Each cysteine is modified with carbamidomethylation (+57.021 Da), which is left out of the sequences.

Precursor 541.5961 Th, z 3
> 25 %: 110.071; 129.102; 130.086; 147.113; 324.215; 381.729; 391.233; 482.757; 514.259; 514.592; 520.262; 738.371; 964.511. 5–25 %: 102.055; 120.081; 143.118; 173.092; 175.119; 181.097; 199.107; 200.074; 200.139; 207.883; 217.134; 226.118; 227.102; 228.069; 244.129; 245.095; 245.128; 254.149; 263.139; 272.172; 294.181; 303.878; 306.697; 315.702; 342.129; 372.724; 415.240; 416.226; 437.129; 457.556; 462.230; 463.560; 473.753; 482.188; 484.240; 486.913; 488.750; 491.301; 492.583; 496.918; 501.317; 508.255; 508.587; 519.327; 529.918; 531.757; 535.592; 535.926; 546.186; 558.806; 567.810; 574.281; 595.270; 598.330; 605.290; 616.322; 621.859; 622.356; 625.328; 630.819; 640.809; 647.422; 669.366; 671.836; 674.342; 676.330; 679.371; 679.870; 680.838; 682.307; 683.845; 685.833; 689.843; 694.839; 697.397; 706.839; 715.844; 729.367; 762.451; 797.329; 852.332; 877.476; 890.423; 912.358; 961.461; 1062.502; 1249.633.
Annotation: 147.113 = y1, 294.181 = y2, 391.233 = y3, 519.327 = y4, 647.422 = y5, 324.215 = y5^2, 762.451 = y6, 381.729 = y6^2, 877.476 = y7, 964.511 = y8, 482.757 = y8^2, 567.810 = y10^2, 1249.633 = y11, 625.328 = y11^2, 689.843 = y12^2, 738.371 = y13^2, 492.583 = y13^3, 245.095 = b2, 546.186 = b5, 129.102 = y1-H2O, 130.086 = y1-NH3, 501.317 = y4-H2O, 315.702 = y5-NH3^2, 372.724 = y6-H2O^2, 473.753 = y8-H2O^2, 558.806 = y10-H2O^2, 616.322 = y11-H2O^2, 680.838 = y12-H2O^2, 729.367 = y13-H2O^2, 181.097 = b2-CH4SO, 482.188 = b5-CH4SO, 595.270 = b6-CH4SO, 682.307 = b7-CH4SO, 797.329 = b8-CH4SO, 912.358 = b9-CH4SO, 520.262 = precursor-CH4SO^3, 535.592 = precursor-H2O^3, 342.129 = internal-PED, 102.055 = immonium E, 120.081 = immonium F, 535.926 = precursor-H2O^3 M+1
Candidate: M[+15.9949]PEDGLSDDKKPFK, 0.99
Calculated monoisotopic mass: 1621.7658 Da | Precursor mass error: +0.4 ppm | Cleavages seen: 13 of 13 | From protein: Caldesmon (CALD1, Q05682) | Position in protein: 622-635 | Species: Homo sapiens | Measured neutral mass: 1621.766 Da | Order not shown by the fragments: none

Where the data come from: Species: Homo sapiens. Tissue homogenized, TCA precipitated, reduced/alkylated, Lys-C/trypsin in-solution digest, C18 SepPak desalting, high-pH reversed-phase prefractionation into 12 fractions; nano-LC C18 1 h gradient, Q Exactive HF, positive ESI, data-dependent Top12 HCD. Experimental condition: material: right atrium biopsy; clinical group: mitral valve regurgitation; fraction: 7. Digest: trypsin. Fragmentation technique: HCD.